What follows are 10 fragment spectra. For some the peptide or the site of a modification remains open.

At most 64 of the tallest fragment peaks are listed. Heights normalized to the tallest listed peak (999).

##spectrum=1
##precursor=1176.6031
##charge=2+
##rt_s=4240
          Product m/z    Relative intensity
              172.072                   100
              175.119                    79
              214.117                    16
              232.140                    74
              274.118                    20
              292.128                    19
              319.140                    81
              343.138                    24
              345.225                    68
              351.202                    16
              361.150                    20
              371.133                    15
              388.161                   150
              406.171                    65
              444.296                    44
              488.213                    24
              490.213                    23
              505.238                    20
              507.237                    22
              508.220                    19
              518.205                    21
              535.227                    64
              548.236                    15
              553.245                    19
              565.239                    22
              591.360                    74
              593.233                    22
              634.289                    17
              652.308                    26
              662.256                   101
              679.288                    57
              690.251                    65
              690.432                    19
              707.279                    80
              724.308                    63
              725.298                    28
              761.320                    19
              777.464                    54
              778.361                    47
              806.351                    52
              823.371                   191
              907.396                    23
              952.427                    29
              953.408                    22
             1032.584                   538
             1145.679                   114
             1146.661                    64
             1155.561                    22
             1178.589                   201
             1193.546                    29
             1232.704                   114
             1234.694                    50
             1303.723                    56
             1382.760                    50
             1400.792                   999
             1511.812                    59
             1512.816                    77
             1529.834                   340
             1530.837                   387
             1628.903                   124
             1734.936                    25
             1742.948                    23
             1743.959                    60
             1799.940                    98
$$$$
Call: (cam)-GGFSFGNVEPASLPSASVFVLGR
ID confidence: 0.65
Matched peaks:
m/z 172.07: b_2
m/z 175.12: y_1
m/z 214.12: internal NV
m/z 232.14: y_2
m/z 274.12: internal GFS-H2O
m/z 292.13: internal GFS
m/z 319.14: b_3
m/z 345.23: y_3
m/z 388.16: b_4-H2O
m/z 406.17: b_4
m/z 444.30: y_4
m/z 535.23: b_5-H2O
m/z 553.25: b_5
m/z 591.36: y_5
m/z 690.43: y_6
m/z 707.28: b_7-NH3
m/z 724.31: b_7
m/z 777.46: y_7
m/z 806.35: b_8-NH3
m/z 823.37: b_8
m/z 952.43: b_9
m/z 1032.58: y_10
m/z 1145.68: y_11
m/z 1232.70: y_12
m/z 1303.72: y_13
m/z 1400.79: y_14
m/z 1511.81: y_15-H2O
m/z 1512.82: y_15-NH3
m/z 1529.83: y_15
m/z 1530.84: y_15 iso1
m/z 1628.90: y_16
m/z 1742.95: y_17

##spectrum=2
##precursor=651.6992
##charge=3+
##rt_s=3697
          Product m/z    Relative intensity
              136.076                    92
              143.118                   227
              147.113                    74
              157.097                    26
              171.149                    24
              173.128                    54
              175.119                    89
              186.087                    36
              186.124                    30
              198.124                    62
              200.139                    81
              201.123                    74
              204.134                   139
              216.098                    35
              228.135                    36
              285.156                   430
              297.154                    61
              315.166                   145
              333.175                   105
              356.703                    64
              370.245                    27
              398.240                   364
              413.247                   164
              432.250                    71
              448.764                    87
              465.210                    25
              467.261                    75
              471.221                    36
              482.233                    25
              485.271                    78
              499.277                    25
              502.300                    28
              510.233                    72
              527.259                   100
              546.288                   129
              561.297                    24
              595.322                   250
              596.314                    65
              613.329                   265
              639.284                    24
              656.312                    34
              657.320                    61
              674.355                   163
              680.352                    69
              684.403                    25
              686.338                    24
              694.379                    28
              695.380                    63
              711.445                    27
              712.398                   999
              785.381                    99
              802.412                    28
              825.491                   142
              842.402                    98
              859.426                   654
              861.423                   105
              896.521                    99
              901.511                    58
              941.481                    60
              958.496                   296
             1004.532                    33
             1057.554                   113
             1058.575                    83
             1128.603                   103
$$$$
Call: (cam)-INISQVIAVVGQQNVEGK
ID confidence: 0.75
Matched peaks:
m/z 143.12: a_1
m/z 147.11: y_1
m/z 157.10: internal VG
m/z 173.13: internal IS-CO
m/z 186.09: internal GQ
m/z 186.12: y_2-H2O
m/z 200.14: internal NI-CO
m/z 201.12: internal IS
m/z 204.13: y_2
m/z 216.10: internal SQ
m/z 228.14: internal NI
m/z 285.16: b_2
m/z 315.17: y_3-H2O
m/z 333.18: y_3
m/z 370.25: a_3
m/z 398.24: b_3
m/z 432.25: y_4
m/z 467.26: b_4-H2O
m/z 471.22: internal QNVE
m/z 485.27: b_4
m/z 546.29: y_5
m/z 595.32: b_5-H2O
m/z 613.33: b_5
m/z 657.32: y_6-NH3
m/z 674.36: y_6
m/z 684.40: a_6
m/z 695.38: b_6-NH3
m/z 712.40: b_6
m/z 785.38: y_7-NH3
m/z 802.41: y_7
m/z 825.49: b_7
m/z 842.40: y_8-NH3
m/z 859.43: y_8
m/z 896.52: b_8
m/z 958.50: y_9
m/z 1057.55: y_10
m/z 1128.60: y_11

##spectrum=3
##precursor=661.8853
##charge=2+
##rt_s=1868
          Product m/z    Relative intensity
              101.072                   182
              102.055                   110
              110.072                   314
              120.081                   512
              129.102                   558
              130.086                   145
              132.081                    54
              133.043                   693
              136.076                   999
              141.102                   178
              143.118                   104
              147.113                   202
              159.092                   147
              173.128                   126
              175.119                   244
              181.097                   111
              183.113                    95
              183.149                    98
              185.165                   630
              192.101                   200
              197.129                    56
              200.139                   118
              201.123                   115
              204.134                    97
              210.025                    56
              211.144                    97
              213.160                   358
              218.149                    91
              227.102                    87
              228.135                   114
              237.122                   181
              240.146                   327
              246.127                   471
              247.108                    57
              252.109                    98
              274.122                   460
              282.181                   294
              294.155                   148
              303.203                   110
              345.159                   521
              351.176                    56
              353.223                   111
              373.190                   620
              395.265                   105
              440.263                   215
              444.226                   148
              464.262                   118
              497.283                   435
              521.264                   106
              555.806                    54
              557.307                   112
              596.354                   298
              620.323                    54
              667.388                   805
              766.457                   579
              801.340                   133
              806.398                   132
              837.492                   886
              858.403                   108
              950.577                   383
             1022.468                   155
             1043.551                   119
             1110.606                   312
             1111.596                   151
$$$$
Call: VLC(cam)LAVAVGH(cam)VK
ID confidence: 0.65
Matched peaks:
m/z 110.07: Imm-H
m/z 129.10: y_1-H2O
m/z 130.09: y_1-NH3
m/z 133.04: Imm-C(cam)
m/z 147.11: y_1
m/z 185.17: a_2
m/z 213.16: b_2
m/z 228.14: internal AVG
m/z 246.13: internal LC(cam)-CO
m/z 252.11: internal GH(cam)
m/z 274.12: internal LC(cam)
m/z 294.16: internal H(cam)V
m/z 345.16: internal C(cam)LA
m/z 351.18: internal VGH(cam)
m/z 373.19: b_3
m/z 440.26: y_3
m/z 444.23: internal C(cam)LAV
m/z 497.28: y_4
m/z 555.81: y_10++
m/z 557.31: b_5
m/z 596.35: y_5
m/z 667.39: y_6
m/z 766.46: y_7
m/z 837.49: y_8
m/z 950.58: y_9
m/z 1110.61: y_10

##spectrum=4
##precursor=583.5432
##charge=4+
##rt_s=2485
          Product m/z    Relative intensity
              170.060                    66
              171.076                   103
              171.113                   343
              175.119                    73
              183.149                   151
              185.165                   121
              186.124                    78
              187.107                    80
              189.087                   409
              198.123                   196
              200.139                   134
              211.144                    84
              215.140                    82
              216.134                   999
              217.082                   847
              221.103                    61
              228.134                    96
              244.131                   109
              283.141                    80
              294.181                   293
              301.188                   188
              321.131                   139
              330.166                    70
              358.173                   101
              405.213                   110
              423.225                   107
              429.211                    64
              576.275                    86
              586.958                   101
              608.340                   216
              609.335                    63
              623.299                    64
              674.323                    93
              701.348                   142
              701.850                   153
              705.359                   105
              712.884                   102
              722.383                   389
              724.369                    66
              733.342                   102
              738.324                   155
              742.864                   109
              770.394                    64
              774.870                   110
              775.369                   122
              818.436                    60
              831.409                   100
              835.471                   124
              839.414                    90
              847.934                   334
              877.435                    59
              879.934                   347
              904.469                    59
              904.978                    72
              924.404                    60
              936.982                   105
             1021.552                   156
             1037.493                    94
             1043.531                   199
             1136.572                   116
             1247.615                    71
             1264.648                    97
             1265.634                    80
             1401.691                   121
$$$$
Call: (cam)-SVSELPIM(ox)HQDWLNGKEFK
ID confidence: 0.35
Lower-ranked matches: SVSE(cam)LPIM(ox)HQDWLNGKEFK - 0.25
Matched peaks (best match):
m/z 216.13: a_2
m/z 244.13: b_2
m/z 294.18: y_2
m/z 330.17: internal SEL
m/z 405.21: y_3-H2O
m/z 423.23: y_3
m/z 429.21: internal NGKE
m/z 586.96: y_14+++
m/z 608.34: y_5
m/z 623.30: internal PIM(ox)HQ
m/z 701.35: y_11++
m/z 701.85: y_11++ iso1
m/z 705.36: y_6-NH3
m/z 722.38: y_6
m/z 738.32: internal PIM(ox)HQD
m/z 742.86: y_12-CH4SO++
m/z 774.87: y_12++
m/z 775.37: y_12++ iso1
m/z 818.44: y_7-NH3
m/z 831.41: y_13++
m/z 835.47: y_7
m/z 847.93: y_14-CH4SO++
m/z 879.93: y_14++
m/z 1021.55: y_8
m/z 1136.57: y_9
m/z 1247.62: y_10-NH3
m/z 1401.69: y_11

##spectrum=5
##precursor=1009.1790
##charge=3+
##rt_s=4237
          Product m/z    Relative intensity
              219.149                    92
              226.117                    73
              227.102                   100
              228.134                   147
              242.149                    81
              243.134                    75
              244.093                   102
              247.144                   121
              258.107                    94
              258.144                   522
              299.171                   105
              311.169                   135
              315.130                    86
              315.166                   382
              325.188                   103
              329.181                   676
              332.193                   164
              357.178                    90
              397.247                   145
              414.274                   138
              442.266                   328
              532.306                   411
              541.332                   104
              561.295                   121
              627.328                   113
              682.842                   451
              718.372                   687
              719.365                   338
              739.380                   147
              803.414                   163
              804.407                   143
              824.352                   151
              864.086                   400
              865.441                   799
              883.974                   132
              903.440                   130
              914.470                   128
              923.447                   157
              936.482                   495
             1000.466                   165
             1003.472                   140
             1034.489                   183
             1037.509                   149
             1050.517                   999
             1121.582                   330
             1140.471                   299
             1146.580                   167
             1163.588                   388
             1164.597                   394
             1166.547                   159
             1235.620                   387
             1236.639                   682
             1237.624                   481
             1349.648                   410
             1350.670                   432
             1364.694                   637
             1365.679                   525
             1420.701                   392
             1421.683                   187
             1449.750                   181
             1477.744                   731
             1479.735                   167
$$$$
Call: not identified

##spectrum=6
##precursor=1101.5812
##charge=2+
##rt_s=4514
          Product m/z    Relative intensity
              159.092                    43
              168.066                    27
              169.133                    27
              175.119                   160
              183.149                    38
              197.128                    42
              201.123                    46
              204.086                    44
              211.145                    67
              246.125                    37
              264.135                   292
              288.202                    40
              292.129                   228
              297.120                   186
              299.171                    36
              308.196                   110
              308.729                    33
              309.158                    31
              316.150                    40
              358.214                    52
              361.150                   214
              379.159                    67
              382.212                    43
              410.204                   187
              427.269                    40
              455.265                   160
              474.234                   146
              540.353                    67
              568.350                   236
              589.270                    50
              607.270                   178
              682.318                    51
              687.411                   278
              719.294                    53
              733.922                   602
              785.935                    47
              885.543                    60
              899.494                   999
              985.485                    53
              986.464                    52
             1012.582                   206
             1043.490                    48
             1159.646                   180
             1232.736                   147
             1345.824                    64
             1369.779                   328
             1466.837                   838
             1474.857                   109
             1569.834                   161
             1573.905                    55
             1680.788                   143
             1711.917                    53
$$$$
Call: (cam)-SFSLDEPPLFIPDNIATIR
ID confidence: 0.65
Matched peaks:
m/z 175.12: y_1
m/z 183.15: internal PL-CO
m/z 201.12: internal SL
m/z 211.15: internal PL
m/z 264.14: a_2
m/z 288.20: y_2
m/z 292.13: b_2
m/z 299.17: internal NIA
m/z 308.20: internal PPL
m/z 316.15: internal SLD
m/z 358.21: internal PLF
m/z 361.15: b_3-H2O
m/z 379.16: b_3
m/z 455.27: internal PPLF
m/z 474.23: b_4-H2O
m/z 568.35: internal PPLFI
m/z 607.27: b_5
m/z 687.41: y_6
m/z 733.92: y_13++
m/z 899.49: y_8
m/z 1012.58: y_9
m/z 1159.65: y_10
m/z 1369.78: y_12
m/z 1466.84: y_13

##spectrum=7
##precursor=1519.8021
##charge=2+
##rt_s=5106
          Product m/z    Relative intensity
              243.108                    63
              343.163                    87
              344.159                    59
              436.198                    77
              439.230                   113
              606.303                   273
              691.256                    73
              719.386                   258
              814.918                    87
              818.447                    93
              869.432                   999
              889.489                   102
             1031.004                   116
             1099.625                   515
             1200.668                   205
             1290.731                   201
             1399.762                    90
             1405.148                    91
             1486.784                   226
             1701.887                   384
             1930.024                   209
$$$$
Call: NQTLLYNLFDISQSAQTPIAVIGLTC(cam)R picked at isotope +2
ID confidence: 0.98
Matched peaks:
m/z 243.11: b_2
m/z 344.16: b_3
m/z 436.20: y_3
m/z 439.23: b_4-H2O
m/z 606.30: y_5
m/z 719.39: y_6
m/z 818.45: y_7
m/z 889.49: y_8
m/z 1099.63: y_10
m/z 1200.67: y_11
m/z 1399.76: y_13
m/z 1486.78: y_14
m/z 1701.89: y_16
m/z 1930.02: y_18

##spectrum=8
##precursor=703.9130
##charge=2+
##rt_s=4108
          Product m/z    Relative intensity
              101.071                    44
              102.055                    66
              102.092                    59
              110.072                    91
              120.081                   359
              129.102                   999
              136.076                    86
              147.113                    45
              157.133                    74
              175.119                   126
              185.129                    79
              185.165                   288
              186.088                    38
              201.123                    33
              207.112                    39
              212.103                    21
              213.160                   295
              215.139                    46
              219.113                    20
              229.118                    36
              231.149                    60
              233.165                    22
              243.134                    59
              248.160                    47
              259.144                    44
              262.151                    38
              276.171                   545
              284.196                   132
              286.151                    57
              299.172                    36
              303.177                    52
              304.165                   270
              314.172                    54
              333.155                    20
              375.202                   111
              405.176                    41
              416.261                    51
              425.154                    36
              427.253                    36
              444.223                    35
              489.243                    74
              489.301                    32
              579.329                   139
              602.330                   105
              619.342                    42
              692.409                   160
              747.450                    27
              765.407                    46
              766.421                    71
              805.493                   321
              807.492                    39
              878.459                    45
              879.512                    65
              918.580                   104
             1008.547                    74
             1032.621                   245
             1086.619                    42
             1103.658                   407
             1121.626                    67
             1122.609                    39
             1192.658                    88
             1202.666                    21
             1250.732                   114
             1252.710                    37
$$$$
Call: (cam)-VFANILLYIQR
ID confidence: 0.85
Matched peaks:
m/z 101.07: Imm-Q
m/z 120.08: Imm-F
m/z 129.10: a_1
m/z 136.08: Imm-Y
m/z 175.12: y_1
m/z 186.09: internal AN
m/z 219.11: internal FA
m/z 276.17: a_2
m/z 286.15: b_2-H2O
m/z 299.17: internal ANI
m/z 303.18: y_2
m/z 304.17: b_2
m/z 333.16: internal FAN
m/z 375.20: b_3
m/z 416.26: y_3
m/z 489.24: b_4
m/z 579.33: y_4
m/z 602.33: b_5
m/z 692.41: y_5
m/z 805.49: y_6
m/z 918.58: y_7
m/z 1032.62: y_8
m/z 1103.66: y_9
m/z 1250.73: y_10

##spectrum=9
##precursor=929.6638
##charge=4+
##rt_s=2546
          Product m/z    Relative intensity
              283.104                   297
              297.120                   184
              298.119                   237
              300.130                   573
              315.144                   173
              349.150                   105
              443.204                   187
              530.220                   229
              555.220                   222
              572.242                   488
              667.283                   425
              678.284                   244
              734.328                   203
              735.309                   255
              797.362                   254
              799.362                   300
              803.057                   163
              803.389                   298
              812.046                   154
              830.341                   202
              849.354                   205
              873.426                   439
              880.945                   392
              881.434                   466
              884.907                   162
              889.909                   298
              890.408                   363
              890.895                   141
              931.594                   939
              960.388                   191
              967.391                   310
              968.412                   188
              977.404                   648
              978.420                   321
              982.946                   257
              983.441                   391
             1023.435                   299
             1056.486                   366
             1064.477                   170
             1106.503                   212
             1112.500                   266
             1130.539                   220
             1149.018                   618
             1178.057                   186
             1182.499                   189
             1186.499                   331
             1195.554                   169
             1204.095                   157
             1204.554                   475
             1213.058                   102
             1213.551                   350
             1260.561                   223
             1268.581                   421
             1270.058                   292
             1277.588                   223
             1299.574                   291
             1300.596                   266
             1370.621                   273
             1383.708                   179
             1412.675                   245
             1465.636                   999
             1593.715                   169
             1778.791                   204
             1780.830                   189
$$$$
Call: (cam)-NQSQGYNQWQQGQFWGQKPWSQHYHQGYY
ID confidence: 0.50
Matched peaks:
m/z 283.10: b_2-NH3
m/z 300.13: b_2
m/z 315.14: internal QW
m/z 349.15: internal QGY
m/z 443.20: internal QWQ
m/z 530.22: y_4
m/z 555.22: b_5-NH3
m/z 572.24: b_5
m/z 667.28: y_5
m/z 735.31: b_6
m/z 797.36: y_12++
m/z 830.34: y_6
m/z 849.35: b_7
m/z 889.91: y_14++
m/z 890.41: y_14++ iso1
m/z 960.39: b_8-NH3
m/z 967.39: y_7
m/z 977.40: b_8
m/z 982.95: y_15++
m/z 983.44: y_15++ iso1
m/z 1056.49: y_16++
m/z 1149.02: y_18++
m/z 1182.50: y_9
m/z 1204.55: y_19-NH3++
m/z 1213.06: y_19++
m/z 1268.58: y_20-NH3++
m/z 1465.64: y_11
m/z 1593.72: y_12
m/z 1778.79: y_14

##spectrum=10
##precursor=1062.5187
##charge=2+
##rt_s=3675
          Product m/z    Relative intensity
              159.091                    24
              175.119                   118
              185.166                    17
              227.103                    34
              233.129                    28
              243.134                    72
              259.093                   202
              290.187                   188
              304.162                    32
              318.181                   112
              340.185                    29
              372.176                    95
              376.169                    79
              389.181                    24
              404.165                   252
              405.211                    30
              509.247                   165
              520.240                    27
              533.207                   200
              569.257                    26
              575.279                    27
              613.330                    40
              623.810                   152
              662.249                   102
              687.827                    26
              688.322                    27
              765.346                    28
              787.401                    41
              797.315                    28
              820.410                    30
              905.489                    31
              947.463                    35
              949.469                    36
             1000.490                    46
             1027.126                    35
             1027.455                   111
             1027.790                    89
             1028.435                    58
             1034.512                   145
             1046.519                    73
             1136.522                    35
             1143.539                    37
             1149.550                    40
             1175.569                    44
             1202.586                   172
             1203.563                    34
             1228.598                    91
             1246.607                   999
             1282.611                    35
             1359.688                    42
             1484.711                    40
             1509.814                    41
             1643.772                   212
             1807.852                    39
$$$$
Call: (cam)-IFYPEIEEVQALDDTER
ID confidence: 0.40
Matched peaks:
m/z 175.12: y_1
m/z 290.19: a_2
m/z 304.16: y_2
m/z 318.18: b_2
m/z 405.21: y_3
m/z 520.24: y_4
m/z 765.35: y_13-NH3++
m/z 820.41: b_6
m/z 949.47: b_7
m/z 1046.52: y_9
m/z 1175.57: y_10
m/z 1643.77: y_14

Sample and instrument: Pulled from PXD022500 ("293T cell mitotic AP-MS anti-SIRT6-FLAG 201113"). The sample derives from Homo sapiens. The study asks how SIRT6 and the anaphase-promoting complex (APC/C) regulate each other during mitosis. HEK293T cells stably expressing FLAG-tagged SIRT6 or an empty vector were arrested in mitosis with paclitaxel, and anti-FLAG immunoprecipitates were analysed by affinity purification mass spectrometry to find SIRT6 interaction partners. Experimental condition: strain: HEK293T; material: cells; treatment: paclitaxel (mitotic arrest); time: mitosis; medium: DMEM with 10% fetal bovine serum; extract: anti-FLAG immunoprecipitation, in-gel digest. Peptides were generated by digestion with trypsin. The instrument in this experiment was Q Exactive HF; ions were fragmented by HCD.